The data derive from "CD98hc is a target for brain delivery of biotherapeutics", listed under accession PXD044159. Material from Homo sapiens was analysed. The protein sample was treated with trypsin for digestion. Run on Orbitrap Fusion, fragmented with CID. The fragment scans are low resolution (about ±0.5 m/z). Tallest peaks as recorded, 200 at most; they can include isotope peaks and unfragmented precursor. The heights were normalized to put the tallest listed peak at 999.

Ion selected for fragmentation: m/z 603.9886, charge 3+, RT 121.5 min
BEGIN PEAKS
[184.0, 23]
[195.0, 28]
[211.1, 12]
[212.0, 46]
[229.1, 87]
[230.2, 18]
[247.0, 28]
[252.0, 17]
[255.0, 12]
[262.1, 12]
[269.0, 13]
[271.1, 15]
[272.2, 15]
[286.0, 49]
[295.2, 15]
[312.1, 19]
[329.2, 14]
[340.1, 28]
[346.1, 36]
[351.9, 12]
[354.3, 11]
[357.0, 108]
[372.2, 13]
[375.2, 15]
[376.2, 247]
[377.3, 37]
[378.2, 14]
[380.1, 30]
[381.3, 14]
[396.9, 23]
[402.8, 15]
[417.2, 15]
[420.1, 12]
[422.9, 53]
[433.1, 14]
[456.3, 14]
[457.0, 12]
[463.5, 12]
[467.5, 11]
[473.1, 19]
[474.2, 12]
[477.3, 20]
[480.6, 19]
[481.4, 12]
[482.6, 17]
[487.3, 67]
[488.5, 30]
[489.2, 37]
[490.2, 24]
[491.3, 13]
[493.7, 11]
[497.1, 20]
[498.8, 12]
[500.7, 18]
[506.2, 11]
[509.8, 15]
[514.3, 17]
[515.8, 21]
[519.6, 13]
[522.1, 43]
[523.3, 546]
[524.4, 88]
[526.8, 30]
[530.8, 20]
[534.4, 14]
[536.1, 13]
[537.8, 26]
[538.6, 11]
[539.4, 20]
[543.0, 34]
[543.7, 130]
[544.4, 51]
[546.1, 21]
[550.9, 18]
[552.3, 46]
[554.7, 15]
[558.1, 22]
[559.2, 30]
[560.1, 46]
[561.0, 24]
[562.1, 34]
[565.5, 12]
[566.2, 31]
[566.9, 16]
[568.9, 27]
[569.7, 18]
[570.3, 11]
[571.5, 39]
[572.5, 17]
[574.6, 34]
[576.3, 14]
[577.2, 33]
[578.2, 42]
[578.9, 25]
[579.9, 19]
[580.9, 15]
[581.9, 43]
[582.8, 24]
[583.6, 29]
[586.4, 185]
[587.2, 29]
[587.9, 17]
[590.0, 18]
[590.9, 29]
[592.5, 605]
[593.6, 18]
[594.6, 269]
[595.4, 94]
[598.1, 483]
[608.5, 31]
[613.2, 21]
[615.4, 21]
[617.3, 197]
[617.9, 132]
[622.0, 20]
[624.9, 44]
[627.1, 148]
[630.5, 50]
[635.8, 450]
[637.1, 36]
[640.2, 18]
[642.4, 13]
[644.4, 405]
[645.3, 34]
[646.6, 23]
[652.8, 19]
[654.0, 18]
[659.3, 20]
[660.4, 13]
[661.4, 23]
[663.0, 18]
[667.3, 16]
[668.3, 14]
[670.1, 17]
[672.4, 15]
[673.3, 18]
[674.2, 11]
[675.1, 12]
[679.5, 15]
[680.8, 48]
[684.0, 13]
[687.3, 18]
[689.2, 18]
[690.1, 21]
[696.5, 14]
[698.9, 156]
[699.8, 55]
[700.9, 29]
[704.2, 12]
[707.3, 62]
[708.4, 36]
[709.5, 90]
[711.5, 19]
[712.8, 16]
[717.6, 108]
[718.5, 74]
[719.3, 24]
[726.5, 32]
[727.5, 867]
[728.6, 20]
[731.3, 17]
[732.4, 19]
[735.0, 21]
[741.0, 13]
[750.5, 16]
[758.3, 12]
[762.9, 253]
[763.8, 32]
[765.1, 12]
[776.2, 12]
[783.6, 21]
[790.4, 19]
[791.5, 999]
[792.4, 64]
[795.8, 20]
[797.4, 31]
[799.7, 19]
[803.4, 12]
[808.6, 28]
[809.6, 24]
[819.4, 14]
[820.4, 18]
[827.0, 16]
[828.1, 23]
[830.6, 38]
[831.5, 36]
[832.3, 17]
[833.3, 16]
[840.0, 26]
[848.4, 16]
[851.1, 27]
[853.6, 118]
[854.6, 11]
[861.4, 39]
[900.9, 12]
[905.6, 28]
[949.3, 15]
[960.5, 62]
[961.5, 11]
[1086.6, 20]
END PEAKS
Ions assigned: 376.2 = y1 | 523.3 = y2 | 1086.6 = y7 | 617.3 = y8++ | 698.9 = y9++ | 727.5 = y10++ | 762.9 = y11++ | 791.5 = y12++ | 229.1 = b2 | 286.0 = b3 | 577.2 = b6 | 644.4 = b12++ | 717.6 = b13++ | 212.0 = b2-NH3 | 340.1 = b4-NH3 | 559.2 = b6-H2O | 357.0 = b4 or y7-H2O+++ | 635.8 = b12-H2O++ or b12-NH3++ | 598.1 = precursor-H2O+++ | 377.3 = y1 iso1 | 524.4 = y2 iso1
Top candidate: NNGAGYFLEHLAFK(tmt)
Certainty: confident
Other candidates: none in contention
Elemental formula: C82[13C]4H125N20[15N]O22 | Mass error: +1.5 ppm | Share of listed intensity explained: 48% | Protein: Cytochrome b-c1 complex subunit 1, mitochondrial (UQCRC1, P31930) | Location: 86-99 | Measured neutral mass: 1808.944 Da | Stretches of unproven order: L8-A12